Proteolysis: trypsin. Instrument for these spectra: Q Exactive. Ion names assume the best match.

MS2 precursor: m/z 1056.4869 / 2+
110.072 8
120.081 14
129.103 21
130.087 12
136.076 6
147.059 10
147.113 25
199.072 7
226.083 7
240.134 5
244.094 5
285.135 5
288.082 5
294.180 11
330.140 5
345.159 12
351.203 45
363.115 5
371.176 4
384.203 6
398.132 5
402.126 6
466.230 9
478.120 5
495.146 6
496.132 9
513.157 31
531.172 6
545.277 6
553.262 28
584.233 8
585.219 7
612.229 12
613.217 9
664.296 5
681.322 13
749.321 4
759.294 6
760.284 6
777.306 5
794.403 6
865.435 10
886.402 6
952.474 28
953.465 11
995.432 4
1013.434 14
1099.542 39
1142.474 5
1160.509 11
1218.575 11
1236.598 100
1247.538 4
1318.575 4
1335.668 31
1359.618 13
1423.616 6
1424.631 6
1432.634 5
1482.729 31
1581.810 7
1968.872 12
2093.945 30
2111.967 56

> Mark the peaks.
m/z 147.113: y1 +K
m/z 294.180: y2 +F
m/z 351.203: y3 +G
m/z 466.230: y4 +D
m/z 553.262: y5 +S
m/z 681.322: y6 +Q
m/z 794.403: y7 +I
m/z 865.435: y8 +A
m/z 952.474: y9 +S
m/z 1099.542: y10 +F
m/z 1236.598: y11 +H
m/z 1335.668: y12 +V
m/z 1482.729: y13 +F
m/z 1581.810: y14 +V
m/z 244.094: b2 +EN
m/z 531.172: b5 +GDD
m/z 777.306: b7 +VF
m/z 1013.434: b9 +VH
m/z 1160.509: b10 +F
m/z 1247.538: b11 +S
m/z 1318.575: b12 +A
m/z 129.103: y1-H2O
m/z 130.087: y1-NH3
m/z 664.296: y6-NH3
m/z 226.083: b2-H2O
m/z 398.132: b4-H2O
m/z 513.157: b5-H2O
m/z 612.229: b6-H2O
m/z 613.217: b6-NH3
m/z 759.294: b7-H2O
m/z 760.284: b7-NH3
m/z 995.432: b9-H2O
m/z 2111.967: precursor
m/z 285.135: int. HF
m/z 288.082: int. GDD
m/z 384.203: int. FVH
m/z 402.126: int. NGDD
m/z 110.072: H immonium
m/z 120.081: F immonium

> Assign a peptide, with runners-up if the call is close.
ENGDDVFVHFSAIQSDGFK, probability 99%

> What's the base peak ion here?
For m/z 1236.598, the assignment is y11: the last 11 residues (HFSAIQSDGFK), charge 1+.

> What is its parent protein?
Cold shock protein CspC (cspC, P39158), residues 21 to 39.

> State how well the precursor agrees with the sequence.
That is an error of -0.2 ppm, since the calculated m/z is 1056.4871.

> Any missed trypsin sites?
Missed cleavages: none.